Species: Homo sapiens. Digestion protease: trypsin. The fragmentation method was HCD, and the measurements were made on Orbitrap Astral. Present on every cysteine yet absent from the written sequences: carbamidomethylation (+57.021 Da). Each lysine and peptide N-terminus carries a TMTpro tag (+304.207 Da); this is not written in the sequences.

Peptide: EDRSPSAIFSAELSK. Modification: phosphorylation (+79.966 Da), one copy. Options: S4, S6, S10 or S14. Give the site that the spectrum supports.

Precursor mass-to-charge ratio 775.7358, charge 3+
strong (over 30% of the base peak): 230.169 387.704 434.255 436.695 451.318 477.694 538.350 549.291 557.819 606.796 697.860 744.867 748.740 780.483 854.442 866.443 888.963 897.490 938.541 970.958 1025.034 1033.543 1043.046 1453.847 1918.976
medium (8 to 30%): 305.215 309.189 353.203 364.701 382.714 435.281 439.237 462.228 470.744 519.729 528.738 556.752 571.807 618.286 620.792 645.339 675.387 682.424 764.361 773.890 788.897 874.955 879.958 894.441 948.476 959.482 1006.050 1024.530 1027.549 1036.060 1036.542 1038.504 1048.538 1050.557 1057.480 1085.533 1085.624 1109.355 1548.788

The site turns out to be S4: EDRS[Phospho]PSAIFSAELSK. The evidence from b_4^2+ at 436.695 and y_11 at 1453.847 fits S4 and not S6. On the basis of b_4^2+ at 436.695, y_6 at 938.541 and y_11 at 1453.847, the site that fits is S4, not S10. b_4^2+ at 436.695, y_2 at 538.350 and y_11 at 1453.847 will fit S4 but will not fit S14.

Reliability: 99%
Annotated peaks: 305.215: tag ion, 353.203: b_3^2+, 387.704: b_4-98^2+, 434.255: b_1, 436.695: b_4^2+, 451.318: y_1, 519.729: b_6-18^2+, 528.738: b_6^2+, 538.350: y_2, 549.291: b_2, 571.807: b_8-98^2+, 620.792: b_8^2+, 645.339: b_9-98^2+, 764.361: b_11-18^2+, 780.483: y_4, 788.897: b_12-98^2+, 879.958: y_13-18^2+, 888.963: y_13^2+, 894.441: b_13^2+, 897.490: y_14-98^2+, 938.541: y_6, 1085.624: y_7, 1453.847: y_11